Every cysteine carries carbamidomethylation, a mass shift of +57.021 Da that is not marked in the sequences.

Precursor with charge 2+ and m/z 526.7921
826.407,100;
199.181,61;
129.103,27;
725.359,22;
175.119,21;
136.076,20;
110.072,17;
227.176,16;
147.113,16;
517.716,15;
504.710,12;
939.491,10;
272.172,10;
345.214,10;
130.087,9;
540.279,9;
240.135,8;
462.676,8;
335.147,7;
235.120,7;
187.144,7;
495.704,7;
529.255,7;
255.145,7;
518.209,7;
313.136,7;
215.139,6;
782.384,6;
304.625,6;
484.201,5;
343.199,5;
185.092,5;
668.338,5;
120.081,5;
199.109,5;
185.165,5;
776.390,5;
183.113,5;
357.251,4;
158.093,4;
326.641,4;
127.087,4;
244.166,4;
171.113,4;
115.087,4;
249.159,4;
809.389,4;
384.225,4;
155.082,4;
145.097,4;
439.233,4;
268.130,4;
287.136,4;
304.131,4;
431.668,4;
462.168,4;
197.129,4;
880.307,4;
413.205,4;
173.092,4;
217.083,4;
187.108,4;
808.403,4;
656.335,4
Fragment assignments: y1 (175.12); y3 (439.23); y4 (540.28); y5 (668.34); y6 (725.36); y7 (826.41); y8 (939.49); b2 (227.18); y1-NH3 (158.09); y7-H2O (808.40); a2 (199.18); int(IT-CO) (187.14); int(IT-H2O) (197.13); int(IT) (215.14); int(TGQ) (287.14); Y immonium (136.08)
Possible peptides:
- IITGQTYTR	99%
Modified residues: none | Molecular formula: C46H77N13O15 | Calculated monoisotopic mass: 1051.5662 Da | From protein: Adenylosuccinate lyase (ADSL, P30566) | Cleavage: one end was not made by the enzyme

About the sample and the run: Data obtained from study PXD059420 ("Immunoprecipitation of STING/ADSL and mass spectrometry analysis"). Sample origin: Homo sapiens. Experimental condition: strain: BT-549; material: cells; genotype: Flag-STING expression; treatment: anti-Flag immunoprecipitation. Enzyme used for proteolysis: trypsin. Fragment spectra were generated by HCD and measured on LTQ Orbitrap Elite.